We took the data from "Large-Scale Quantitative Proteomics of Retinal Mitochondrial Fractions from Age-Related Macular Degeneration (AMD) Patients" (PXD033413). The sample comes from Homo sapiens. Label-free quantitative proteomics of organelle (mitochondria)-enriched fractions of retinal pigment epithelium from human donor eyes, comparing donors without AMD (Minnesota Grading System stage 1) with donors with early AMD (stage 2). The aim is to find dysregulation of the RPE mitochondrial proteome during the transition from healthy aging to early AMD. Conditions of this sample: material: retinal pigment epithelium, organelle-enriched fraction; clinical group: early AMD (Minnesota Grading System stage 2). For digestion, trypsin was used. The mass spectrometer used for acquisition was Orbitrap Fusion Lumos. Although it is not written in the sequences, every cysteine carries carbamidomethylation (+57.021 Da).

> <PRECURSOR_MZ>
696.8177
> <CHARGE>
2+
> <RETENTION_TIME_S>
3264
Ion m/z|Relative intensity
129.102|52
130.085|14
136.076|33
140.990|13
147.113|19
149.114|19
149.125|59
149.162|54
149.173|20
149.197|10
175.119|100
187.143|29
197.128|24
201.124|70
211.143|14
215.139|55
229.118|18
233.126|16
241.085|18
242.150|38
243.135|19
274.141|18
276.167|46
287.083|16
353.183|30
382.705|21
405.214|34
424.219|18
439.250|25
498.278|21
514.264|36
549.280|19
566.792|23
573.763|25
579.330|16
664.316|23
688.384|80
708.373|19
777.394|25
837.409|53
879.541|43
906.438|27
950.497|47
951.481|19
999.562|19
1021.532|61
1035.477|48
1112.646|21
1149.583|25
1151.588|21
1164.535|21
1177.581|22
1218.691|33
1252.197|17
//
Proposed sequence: DLEEELDMKDR (99%)
Modifications: none | Theoretical neutral mass: 1391.6239 Da | Mass error: -2.2 ppm | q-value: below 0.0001 | Order not shown by the fragments: D1-L2, M8-D10
Peak labels: y(1) at 175.119 | y(4) at 549.280 | y(5) at 664.316 | y(6) at 777.394 | y(7) at 906.438 | y(8) at 1035.477 | y(9) at 1164.535 | b(2) at 229.118 | y(9)-H2O^2 at 573.763 | a(2) at 201.124